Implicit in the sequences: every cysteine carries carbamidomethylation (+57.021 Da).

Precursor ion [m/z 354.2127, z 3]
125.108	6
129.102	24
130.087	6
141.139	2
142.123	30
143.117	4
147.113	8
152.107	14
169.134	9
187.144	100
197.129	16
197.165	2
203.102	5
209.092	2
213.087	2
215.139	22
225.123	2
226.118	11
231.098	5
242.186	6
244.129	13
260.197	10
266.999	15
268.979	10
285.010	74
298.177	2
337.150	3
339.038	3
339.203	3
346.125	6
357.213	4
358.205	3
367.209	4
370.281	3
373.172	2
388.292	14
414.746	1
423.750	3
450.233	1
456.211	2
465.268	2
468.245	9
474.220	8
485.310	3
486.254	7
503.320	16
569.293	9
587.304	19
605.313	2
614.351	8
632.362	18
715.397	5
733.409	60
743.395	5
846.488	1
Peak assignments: 147.11 is y1 | 260.20 is y2 | 388.29 is y3 | 503.32 is y4 | 632.36 is y5 | 733.41 is y6 | 367.21 is y6(2+) | 846.49 is y7 | 423.75 is y7(2+) | 215.14 is b2 | 129.10 is y1-18 | 130.09 is y1-17 | 242.19 is y2-18 | 370.28 is y3-18 | 485.31 is y4-18 | 614.35 is y5-18 | 715.40 is y6-18 | 358.21 is y6-18(2+) | 414.75 is y7-18(2+) | 465.27 is y8-18(2+) | 197.13 is b2-18 | 187.14 is a2 | 203.10 is int(TE-28) | 213.09 is int(TE-18) | 231.10 is int(TE) | 244.13 is int(DK) | 346.13 is int(TED) | 357.21 is int(DKL) | 373.17 is int(EDK) | 474.22 is int(TEDK) | 486.25 is int(EDKL)
Putative peptide: LTLTEDKLK, high
Mods: none
Explained intensity: 62%
Residues whose order the peaks leave open: L1-T2

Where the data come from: Taxon: Homo sapiens. The proteins had been digested by trypsin. Precursors were fragmented using HCD.